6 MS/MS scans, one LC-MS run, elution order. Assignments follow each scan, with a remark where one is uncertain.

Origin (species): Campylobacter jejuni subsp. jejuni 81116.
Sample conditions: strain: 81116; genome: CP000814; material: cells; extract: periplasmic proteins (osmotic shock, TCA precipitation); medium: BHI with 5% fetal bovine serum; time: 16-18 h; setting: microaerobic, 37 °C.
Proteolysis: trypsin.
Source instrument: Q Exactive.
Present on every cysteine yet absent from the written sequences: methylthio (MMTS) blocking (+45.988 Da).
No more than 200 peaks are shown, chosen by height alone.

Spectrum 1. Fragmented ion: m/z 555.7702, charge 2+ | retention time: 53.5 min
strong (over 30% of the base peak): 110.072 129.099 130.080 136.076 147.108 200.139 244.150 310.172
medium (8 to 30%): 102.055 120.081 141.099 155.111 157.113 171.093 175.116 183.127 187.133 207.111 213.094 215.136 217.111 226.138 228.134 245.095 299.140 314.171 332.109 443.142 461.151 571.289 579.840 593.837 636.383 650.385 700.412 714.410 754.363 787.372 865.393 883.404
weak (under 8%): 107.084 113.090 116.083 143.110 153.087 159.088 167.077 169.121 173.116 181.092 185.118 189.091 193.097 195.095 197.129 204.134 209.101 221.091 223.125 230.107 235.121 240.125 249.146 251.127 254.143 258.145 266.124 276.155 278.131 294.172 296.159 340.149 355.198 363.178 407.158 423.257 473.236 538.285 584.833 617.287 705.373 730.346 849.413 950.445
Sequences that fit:
#1 NIESEDIYK - 75%
#2 something else - 25%
Explained peaks: 102.055 -> imm(E), 136.076 -> imm(Y), 200.139 -> a2, 228.134 -> b2, 310.172 -> y2, 332.109 -> int SED, 340.149 -> b3-NH3, 423.257 -> y3, 461.151 -> int ESED, 538.285 -> y4, 754.363 -> y6, 865.393 -> y7-H2O, 883.404 -> y7

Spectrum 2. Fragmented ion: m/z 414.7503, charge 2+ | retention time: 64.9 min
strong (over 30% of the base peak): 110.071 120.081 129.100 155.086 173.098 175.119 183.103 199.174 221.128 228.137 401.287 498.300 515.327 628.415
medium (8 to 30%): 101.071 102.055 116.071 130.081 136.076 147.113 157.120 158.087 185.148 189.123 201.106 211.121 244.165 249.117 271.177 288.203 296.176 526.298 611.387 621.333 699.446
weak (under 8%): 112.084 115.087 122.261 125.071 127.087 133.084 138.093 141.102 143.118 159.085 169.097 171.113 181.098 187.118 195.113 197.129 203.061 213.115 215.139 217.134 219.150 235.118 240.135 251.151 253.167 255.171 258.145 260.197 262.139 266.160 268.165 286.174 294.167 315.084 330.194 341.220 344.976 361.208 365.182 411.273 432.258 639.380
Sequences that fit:
#1 EALNLIR - 95%
Mods: none
Molecular formula: C36H65N11O11
Share of listed intensity explained: 27%
Cleavages seen: 6 of 6
Residues whose order the peaks leave open: none
Explained peaks: 102.055 -> a1, 175.119 -> y1, 271.177 -> y2-NH3, 286.174 -> a3, 288.203 -> y2, 341.220 -> int LNL, 401.287 -> y3, 498.300 -> y4-NH3, 515.327 -> y4, 611.387 -> y5-NH3, 628.415 -> y5, 699.446 -> y6

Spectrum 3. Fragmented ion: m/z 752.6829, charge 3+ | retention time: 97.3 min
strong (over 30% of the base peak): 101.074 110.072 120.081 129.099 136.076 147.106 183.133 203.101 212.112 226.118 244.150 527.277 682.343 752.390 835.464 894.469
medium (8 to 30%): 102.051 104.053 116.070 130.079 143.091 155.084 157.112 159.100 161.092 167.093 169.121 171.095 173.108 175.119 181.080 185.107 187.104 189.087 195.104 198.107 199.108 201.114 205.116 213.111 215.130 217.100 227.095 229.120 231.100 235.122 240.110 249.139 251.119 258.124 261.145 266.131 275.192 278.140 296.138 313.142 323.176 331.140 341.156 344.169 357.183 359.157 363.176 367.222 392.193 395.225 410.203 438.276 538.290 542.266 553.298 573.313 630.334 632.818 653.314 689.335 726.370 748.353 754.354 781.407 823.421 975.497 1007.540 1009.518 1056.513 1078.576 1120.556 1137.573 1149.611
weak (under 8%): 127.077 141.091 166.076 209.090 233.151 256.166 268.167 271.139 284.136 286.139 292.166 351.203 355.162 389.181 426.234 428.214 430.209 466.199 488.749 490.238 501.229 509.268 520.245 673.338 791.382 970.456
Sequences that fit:
#1 TSQNSELNNMQDLVEDYKK - 90%
Mods: none
Molecular formula: C93H150N26O37S
Share of listed intensity explained: 12%
Cleavages seen: 7 of 18
Residues whose order the peaks leave open: T1-S2, N4-M10, D12-L13, D16-K19
Explained peaks: 104.053 -> imm(M), 136.076 -> imm(Y), 161.092 -> a2, 189.087 -> b2, 553.298 -> y4, 682.343 -> y5, 781.407 -> y6, 970.456 -> y16 2+, 1009.518 -> y8, 1120.556 -> y9-NH3, 1137.573 -> y9

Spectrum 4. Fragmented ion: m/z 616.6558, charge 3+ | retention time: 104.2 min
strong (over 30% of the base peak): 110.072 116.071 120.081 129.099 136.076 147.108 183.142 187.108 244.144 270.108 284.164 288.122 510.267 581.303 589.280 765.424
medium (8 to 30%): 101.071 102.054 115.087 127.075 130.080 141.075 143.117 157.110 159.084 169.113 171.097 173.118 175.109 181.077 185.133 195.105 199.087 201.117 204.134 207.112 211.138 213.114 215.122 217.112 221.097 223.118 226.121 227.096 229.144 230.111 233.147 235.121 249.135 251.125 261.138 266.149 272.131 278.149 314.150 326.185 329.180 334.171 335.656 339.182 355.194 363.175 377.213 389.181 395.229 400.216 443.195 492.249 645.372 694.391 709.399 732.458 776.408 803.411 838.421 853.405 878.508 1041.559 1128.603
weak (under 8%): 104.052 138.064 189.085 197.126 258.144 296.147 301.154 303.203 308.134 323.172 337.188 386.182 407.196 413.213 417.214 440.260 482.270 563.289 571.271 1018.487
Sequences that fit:
#1 ADTIYGVSYIALAPEHK - 98%
Mods: none
Molecular formula: C85H130N20O26
Share of listed intensity explained: 26%
Cleavages seen: 9 of 16
Residues whose order the peaks leave open: A1-T3, I4-V7, E15-K17
Explained peaks: 102.054 -> imm(E), 110.072 -> imm(H), 136.076 -> imm(Y), 207.112 -> y3 2+, 270.108 -> b3-H2O, 288.122 -> b3, 339.182 -> y6-NH3 2+, 413.213 -> y3, 492.249 -> y4-H2O, 510.267 -> y4, 563.289 -> y5-H2O, 581.303 -> y5, 694.391 -> y6, 765.424 -> y7, 878.508 -> y8, 1041.559 -> y9, 1128.603 -> y10

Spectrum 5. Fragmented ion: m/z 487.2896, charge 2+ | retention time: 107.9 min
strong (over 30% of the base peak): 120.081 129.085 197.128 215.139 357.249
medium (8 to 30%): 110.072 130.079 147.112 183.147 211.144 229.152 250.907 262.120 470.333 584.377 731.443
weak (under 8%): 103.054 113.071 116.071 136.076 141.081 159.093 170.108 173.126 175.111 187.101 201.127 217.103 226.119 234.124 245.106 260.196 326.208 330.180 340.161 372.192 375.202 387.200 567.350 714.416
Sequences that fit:
#1 EIFNLPIK - 98%
Mods: none
Molecular formula: C47H76N10O12
Share of listed intensity explained: 63%
Cleavages seen: 6 of 7
Residues whose order the peaks leave open: E1-I2
Explained peaks: 120.081 -> imm(F), 147.112 -> y1, 183.147 -> int LP-CO, 211.144 -> int LP, 215.139 -> a2, 234.124 -> int FN-CO, 260.196 -> y2, 262.120 -> int FN, 357.249 -> y3, 372.192 -> b3-H2O, 375.202 -> int IFN, 470.333 -> y4, 567.350 -> y5-NH3, 584.377 -> y5, 714.416 -> y6-NH3, 731.443 -> y6

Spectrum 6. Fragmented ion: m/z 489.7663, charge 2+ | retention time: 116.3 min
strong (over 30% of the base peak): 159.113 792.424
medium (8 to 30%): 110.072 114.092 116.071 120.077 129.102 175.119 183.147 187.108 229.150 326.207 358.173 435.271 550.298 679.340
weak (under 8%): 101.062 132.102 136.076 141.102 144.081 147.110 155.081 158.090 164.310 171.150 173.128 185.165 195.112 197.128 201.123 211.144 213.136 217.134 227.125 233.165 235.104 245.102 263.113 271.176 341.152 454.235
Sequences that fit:
#1 SVLEDFLR - 90%
Mods: none
Molecular formula: C44H71N11O14
Share of listed intensity explained: 58%
Cleavages seen: 5 of 7
Residues whose order the peaks leave open: S1-V2, F6-L7
Explained peaks: 158.090 -> y1-NH3, 159.113 -> a2, 175.119 -> y1, 187.108 -> b2, 271.176 -> y2-NH3, 435.271 -> y3, 550.298 -> y4, 679.340 -> y5, 792.424 -> y6